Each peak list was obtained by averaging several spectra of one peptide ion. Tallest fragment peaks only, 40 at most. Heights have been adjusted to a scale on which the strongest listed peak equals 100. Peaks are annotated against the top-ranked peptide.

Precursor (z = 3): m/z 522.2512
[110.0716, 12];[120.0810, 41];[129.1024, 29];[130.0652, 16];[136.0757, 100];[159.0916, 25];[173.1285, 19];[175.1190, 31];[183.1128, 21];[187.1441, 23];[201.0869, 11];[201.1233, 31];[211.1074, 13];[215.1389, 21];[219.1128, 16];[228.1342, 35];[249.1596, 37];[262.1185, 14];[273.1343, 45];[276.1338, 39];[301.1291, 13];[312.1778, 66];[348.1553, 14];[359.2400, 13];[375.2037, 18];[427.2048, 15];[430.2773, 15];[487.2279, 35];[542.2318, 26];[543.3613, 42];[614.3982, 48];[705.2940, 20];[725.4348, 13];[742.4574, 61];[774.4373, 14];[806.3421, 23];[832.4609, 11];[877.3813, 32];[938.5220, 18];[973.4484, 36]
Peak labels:
mz,ion
175.12,y1 +R
312.18,y2 +H
427.20,y3 +D
542.23,y4 +N[Deamidated]
705.29,y5 +Y
806.34,y6 +T
877.38,y7 +A
228.13,b2 +LN
375.20,b3 +F
211.11,b2-17
201.09,int(AE)
219.11,int(FA)
262.12,int(NF)
348.16,int(FAE)
110.07,imm H
120.08,imm F
136.08,imm Y
Peptide candidates:
* LNFAEIATYN[Deamidated]DHR | secure, 99%
Explained intensity: 44%
From protein: 3-phosphoshikimate 1-carboxyvinyltransferase (aroA, P0A6D3)
Organism: Escherichia coli
Residues whose order the peaks leave open: L1-N2, A4-I6

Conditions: Sample organism: Escherichia coli. Fragmented using HCD.